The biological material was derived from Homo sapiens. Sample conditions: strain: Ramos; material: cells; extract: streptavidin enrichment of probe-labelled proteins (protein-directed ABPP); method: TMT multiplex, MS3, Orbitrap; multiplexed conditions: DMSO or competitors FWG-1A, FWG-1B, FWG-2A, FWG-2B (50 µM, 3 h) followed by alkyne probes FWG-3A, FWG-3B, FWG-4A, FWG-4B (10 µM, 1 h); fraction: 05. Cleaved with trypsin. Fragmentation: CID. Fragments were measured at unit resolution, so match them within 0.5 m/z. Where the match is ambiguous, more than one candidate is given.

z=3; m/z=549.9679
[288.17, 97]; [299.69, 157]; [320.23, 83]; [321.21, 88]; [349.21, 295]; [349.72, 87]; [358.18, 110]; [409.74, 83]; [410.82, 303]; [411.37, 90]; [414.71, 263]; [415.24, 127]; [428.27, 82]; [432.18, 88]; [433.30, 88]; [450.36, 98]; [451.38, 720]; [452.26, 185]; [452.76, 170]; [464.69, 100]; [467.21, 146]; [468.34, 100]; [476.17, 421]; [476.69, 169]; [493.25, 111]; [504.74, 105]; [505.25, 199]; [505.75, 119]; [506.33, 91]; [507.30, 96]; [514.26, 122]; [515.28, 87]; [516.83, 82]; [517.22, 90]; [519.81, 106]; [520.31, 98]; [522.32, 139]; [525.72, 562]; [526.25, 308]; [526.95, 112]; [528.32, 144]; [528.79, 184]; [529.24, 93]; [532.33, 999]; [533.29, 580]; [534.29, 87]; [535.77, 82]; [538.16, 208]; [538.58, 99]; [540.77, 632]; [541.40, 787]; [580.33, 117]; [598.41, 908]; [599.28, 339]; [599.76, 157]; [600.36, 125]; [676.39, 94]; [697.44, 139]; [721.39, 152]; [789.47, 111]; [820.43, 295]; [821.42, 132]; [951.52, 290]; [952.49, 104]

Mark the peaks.
451.38: y1
598.41: y2
697.44: y3
414.71: y4++
528.79: y6++
721.39: b4
820.43: b5
410.82: b5++
951.52: b6
476.17: b6++
525.72: b7++
507.30: a2
452.26: y1 iso1
821.42: b5 iso1
952.49: b6 iso1

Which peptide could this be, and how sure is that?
{"(tmtpro)-ETGEVMVM(ox)K(tmtpro)": "99%"}

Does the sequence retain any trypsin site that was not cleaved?
None were missed.

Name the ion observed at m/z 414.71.
That's y4++ at m/z 414.71, in other words the last 4 residues (MVMK), charge 2+.

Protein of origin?
LIM domain kinase 1 (LIMK1, P53667), residues 360 to 368.